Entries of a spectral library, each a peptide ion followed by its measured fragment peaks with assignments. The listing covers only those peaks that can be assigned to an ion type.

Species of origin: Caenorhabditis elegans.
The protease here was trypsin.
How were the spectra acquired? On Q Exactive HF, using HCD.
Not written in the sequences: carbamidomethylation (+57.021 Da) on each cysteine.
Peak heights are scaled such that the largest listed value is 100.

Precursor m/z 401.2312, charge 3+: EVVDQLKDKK
84.04 39 Imm-E-H2O
84.08 85 Imm-K-NH3
86.10 39 Imm-L/I
101.07 22 Imm-Q
102.05 17 a1
129.10 100 y1-H2O
130.09 30 y1-NH3
147.11 61 y1
187.11 18 y3-NH3++
201.12 47 a2
211.11 18 b2-H2O
215.10 7 internal VD
229.12 6 b2
244.09 22 internal DQ
275.21 66 y2
325.19 7 y8+++
343.16 21 internal VDQ
371.23 19 y6-H2O++
371.73 24 y6-NH3++
380.24 6 y6++
390.23 8 y3
428.75 17 y7-H2O++
437.75 66 y7++
487.29 48 y8++
518.33 18 y4
631.41 19 y5
874.50 17 y7
Posterior probability: 99%

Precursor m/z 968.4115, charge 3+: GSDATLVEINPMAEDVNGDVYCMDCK
229.10 15 internal PM
260.09 16 b3
274.10 20 internal SDA
307.14 100 y2
331.13 15 b4
357.18 16 internal EIN
414.16 14 b5-H2O
422.17 50 y3
429.18 23 internal PMAE
527.25 75 b6-H2O
544.21 55 internal PMAED
545.26 24 b6
553.21 24 y4
626.31 57 b7-H2O
644.32 20 b7
713.24 88 y5
755.37 16 b8-H2O
876.31 96 y6
975.36 24 y7
1090.41 18 y8
1147.42 79 y9
1261.46 88 y10
Posterior probability: 99%

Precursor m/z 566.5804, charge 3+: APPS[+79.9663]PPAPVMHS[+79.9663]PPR
141.10 100 a2
169.10 49 b2
175.12 18 y1
195.11 7 internal PP
265.06 6 internal PS[+79.9663]
266.15 7 b3
288.16 7 y5-H3PO4++
335.17 15 b4-H3PO4
337.14 7 y5++
362.11 24 internal PPS[+79.9663]
369.22 81 y3
432.23 6 b5-H3PO4
438.24 22 y4-H3PO4
451.74 5 y8-H3PO4++
452.24 6 y8-H3PO4++ iso1
500.72 5 y8++
542.90 9 y14+++
575.30 22 y5-H3PO4
584.31 38 y11-H3PO4++
627.25 21 b6
633.31 24 y11++
706.35 9 y6-H3PO4
804.33 6 y6
902.46 29 y8-H3PO4
1000.44 7 y8
1070.55 6 y10-H3PO4
1168.53 7 y10
1169.52 7 y10 iso1
Posterior probability: 99%